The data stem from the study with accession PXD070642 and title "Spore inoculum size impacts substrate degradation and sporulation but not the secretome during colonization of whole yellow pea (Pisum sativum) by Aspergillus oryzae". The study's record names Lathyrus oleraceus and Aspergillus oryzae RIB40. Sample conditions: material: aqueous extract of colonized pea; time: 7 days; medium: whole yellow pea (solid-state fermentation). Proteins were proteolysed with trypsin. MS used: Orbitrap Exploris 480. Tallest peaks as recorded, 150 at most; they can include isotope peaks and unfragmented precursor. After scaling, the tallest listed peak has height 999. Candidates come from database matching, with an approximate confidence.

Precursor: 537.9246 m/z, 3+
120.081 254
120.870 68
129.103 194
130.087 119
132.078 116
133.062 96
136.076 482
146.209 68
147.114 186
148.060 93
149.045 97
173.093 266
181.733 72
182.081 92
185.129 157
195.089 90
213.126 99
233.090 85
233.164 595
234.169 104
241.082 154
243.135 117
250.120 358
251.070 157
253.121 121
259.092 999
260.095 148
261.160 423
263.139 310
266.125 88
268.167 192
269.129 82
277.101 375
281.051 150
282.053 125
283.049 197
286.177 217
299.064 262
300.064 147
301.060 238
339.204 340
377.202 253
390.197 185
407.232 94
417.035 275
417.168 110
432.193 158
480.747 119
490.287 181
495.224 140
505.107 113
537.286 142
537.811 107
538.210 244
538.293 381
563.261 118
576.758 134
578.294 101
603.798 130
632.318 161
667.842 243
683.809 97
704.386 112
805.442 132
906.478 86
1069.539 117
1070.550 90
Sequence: NYAGHYTTDVITEK - 0.99
Theoretical neutral mass: 1610.7577 Da
Explained intensity: 25%
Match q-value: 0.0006
Order not fixed by the main ion series: N1-Y2, D9-V10, T12-E13
Explained peaks: imm Y 136.076; a2 250.120; y3 377.202; y12(2+) 667.842; y5-H2O(2+) 286.177; y1-H2O 129.103; y1 147.114; y4 490.287; y11(2+) 632.318; y7 805.442; y10(2+) 603.798; y1-NH3 130.087; y9 1069.539; y6 704.386; y9 iso1 1070.550; internal AGH 266.125; y8 906.478